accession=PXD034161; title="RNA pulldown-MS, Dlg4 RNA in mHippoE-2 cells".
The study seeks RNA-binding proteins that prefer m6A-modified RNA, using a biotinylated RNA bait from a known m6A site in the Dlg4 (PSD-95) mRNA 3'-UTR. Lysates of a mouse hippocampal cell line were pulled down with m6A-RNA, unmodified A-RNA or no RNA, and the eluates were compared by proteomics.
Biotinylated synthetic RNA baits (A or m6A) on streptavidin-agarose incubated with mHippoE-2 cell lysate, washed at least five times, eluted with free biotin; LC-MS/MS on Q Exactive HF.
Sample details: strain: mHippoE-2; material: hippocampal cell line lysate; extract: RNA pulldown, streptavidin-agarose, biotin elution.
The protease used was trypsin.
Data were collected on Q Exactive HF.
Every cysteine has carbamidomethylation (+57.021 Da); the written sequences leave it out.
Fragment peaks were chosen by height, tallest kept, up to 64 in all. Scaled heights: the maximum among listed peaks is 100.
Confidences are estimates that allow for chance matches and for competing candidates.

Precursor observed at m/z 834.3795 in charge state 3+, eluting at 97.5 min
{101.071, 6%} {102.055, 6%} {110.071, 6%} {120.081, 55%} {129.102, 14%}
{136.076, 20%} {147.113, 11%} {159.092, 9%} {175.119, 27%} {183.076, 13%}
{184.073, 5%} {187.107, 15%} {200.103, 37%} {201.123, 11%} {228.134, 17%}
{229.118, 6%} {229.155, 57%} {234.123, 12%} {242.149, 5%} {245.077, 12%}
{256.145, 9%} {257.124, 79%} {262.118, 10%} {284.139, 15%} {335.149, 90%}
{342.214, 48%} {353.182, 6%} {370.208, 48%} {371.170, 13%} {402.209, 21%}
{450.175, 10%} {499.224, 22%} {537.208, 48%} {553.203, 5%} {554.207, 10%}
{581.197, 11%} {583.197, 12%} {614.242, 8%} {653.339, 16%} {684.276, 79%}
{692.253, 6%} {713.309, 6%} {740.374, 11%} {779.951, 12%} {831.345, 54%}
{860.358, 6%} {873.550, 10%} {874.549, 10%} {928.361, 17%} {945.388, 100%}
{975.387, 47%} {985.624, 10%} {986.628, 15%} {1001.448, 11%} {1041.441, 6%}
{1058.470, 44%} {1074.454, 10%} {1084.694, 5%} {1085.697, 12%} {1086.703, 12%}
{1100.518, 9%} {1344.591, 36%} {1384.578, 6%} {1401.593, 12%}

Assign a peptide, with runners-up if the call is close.
1. AQGLPWSCTVEDVLNFFSDCR, probability 0.99

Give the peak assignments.
101.07  Imm-Q
102.06  Imm-E
120.08  Imm-F
159.09  Imm-W
175.12  y1
183.08  b2-NH3
200.10  b2
201.12  internal TV
228.13  internal LN
229.12  internal VE
234.12  internal NF-CO
245.08  internal ED
256.15  internal PW-CO
257.12  b3
262.12  internal NF
284.14  internal PW
335.15  y2
342.21  a4
353.18  b4-NH3
370.21  b4
371.17  internal PWS
450.18  y3
537.21  y4
653.34  b6
684.28  y5
740.37  b7
831.35  y6
928.36  y7-NH3
945.39  y7
1001.45  b9
1041.44  y8-NH3
1058.47  y8
1100.52  b10
1344.59  b12
1384.58  y11-NH3

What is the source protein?
G-rich sequence factor 1 (Grsf1, Q8C5Q4), residues 153 to 173.